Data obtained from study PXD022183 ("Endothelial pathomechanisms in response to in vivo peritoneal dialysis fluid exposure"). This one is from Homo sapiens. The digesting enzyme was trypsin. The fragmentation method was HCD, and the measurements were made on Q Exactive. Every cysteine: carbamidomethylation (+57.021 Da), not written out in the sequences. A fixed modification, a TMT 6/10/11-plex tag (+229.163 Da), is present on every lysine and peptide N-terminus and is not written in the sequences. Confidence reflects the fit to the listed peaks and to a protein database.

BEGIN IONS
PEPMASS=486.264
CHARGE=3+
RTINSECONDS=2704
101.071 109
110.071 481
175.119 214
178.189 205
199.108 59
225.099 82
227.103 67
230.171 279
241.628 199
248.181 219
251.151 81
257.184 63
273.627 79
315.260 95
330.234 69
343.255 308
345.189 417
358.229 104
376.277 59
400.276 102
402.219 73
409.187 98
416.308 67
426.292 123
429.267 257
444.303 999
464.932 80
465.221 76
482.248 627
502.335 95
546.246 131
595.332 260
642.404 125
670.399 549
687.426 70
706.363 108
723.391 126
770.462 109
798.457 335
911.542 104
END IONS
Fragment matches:
ion	m/z
immonium Q	101.071
immonium H	110.071
y1	175.119
int TP	199.108
int HS	225.099
int PE	227.103
whole tag	230.171
y4-CH4SO^2	241.628
int LH	251.151
y4^2	273.627
a1	315.260
b1	343.255
y3-CH4SO	345.189
y3	409.187
a2	416.308
b2-H2O	426.292
b2	444.303
parent-CH4SO^3	464.932
y4-CH4SO	482.248
y4	546.246
y5-CH4SO	595.332
a4	642.404
b4	670.399
y6-CH4SO	723.391
a5	770.462
b5	798.457
b6	911.542
Likeliest peptide: LTPEQLHSM(+15.99)R
Posterior probability: 99%
Molecular formula: C59[13C]4H106N17[15N]O19S
Intensity explained: 81%
Protein match: Cytochrome c oxidase assembly factor 3 homolog, mitochondrial (COA3, Q9Y2R0)
Position in protein: 30-39
Measured neutral mass: 1455.770 Da